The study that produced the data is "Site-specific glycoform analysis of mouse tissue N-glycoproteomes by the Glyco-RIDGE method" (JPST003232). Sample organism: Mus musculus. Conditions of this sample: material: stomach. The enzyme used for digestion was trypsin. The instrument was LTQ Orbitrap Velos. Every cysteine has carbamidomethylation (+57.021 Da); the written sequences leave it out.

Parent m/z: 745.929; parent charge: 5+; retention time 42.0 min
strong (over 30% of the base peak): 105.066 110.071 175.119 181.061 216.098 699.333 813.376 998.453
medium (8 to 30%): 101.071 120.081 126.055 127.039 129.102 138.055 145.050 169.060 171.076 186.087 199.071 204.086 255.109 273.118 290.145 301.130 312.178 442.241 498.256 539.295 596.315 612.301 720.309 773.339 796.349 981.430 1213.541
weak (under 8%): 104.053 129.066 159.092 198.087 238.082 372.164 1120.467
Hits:
#1 SQGQSFHYGQTGGHSLSSHQGQTDSQGQNSNWHR (90%)
Mods: none
Calculated mass: 3724.6136 Da
Explained intensity: 65%
From protein: Repetin (Rptn, P97347)
Taxon: Mus musculus
Measured neutral mass: 3724.609 Da
Explained peaks: y1+ at 175.119; y2+ at 312.178; y3+ at 498.256; y4+ at 612.301; y5+ at 699.333; y6+ at 813.376; y8+ at 998.453; y10+ at 1213.541; b2+ at 216.098; b3+ at 273.118; b10+ at 1120.467; y6-NH3+ at 796.349; y8-NH3+ at 981.430; b2-H2O+ at 198.087; b2-NH3+ at 199.071; b3-H2O+ at 255.109; int(QG) at 186.087; int(HY) at 301.130; int(SFH) at 372.164; imm. Q at 101.071; imm. H at 110.071; imm. F at 120.081; imm. W at 159.092